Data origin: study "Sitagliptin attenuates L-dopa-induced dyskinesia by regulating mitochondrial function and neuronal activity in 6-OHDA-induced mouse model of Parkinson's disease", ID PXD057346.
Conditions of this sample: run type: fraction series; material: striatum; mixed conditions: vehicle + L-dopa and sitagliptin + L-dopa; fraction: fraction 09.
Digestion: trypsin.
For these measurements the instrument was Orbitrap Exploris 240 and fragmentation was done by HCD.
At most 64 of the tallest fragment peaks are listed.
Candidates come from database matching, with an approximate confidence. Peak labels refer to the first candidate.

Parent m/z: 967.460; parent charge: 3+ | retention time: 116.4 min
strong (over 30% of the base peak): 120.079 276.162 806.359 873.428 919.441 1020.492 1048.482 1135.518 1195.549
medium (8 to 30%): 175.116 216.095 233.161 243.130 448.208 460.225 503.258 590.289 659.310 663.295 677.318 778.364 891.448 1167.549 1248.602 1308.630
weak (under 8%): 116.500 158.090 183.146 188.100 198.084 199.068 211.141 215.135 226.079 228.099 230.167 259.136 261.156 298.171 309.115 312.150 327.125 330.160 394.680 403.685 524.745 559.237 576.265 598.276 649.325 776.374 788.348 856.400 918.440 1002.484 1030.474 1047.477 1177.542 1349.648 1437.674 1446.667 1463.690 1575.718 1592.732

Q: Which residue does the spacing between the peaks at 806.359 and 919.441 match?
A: Between the peaks lies a gap of 113.082, matching leucine or isoleucine (L/I), for which the residue mass is 113.084.

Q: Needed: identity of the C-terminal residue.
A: R = arginine.

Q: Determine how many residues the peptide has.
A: Residues: 24.

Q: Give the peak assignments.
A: [(120.08, "Imm-F"), (158.09, "y1-NH3"), (175.12, "y1"), (183.15, "int PL-CO"), (211.14, "int PL"), (215.14, "int TL"), (216.10, "y4-NH3 2+"), (230.17, "tag ion"), (233.16, "int FL-CO"), (243.13, "int EL"), (259.14, "y2-NH3"), (261.16, "int FL"), (276.16, "y2"), (298.17, "int PLS"), (312.15, "int SEL-H2O"), (330.16, "int SEL"), (448.21, "y4"), (503.26, "b3"), (559.24, "y5-NH3"), (576.27, "y5"), (590.29, "b4"), (598.28, "int PLSQGD"), (649.33, "a5"), (659.31, "b5-H2O"), (663.30, "y6"), (677.32, "b5"), (776.37, "y7"), (778.36, "a6"), (788.35, "b6-H2O"), (806.36, "b6"), (856.40, "y8-NH3"), (873.43, "y8"), (891.45, "a7"), (919.44, "b7"), (1002.48, "y9-H2O"), (1020.49, "y9"), (1030.47, "b8-H2O"), (1048.48, "b8"), (1135.52, "y10"), (1167.55, "a9"), (1177.54, "b9-H2O"), (1195.55, "b9"), (1248.60, "y11"), (1308.63, "b10"), (1349.65, "y12"), (1437.67, "b11"), (1446.67, "y13-NH3"), (1463.69, "y13"), (1592.73, "y14")]

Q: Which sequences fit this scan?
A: [TMT6plex]-GSESSELEFLENTLDFPLSQGDTR
Estimated confidence: 0.99

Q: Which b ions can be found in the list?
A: b3, b4, b5, b6, b7, b8, b9, b10 and b11.

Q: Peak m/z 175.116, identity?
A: You are looking at y1 at m/z 175.116, which corresponds to the last residue (R), charge 1+.

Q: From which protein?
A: Serine/threonine-protein kinase LMTK2 (Lmtk2, Q3TYD6), residues 746 to 769.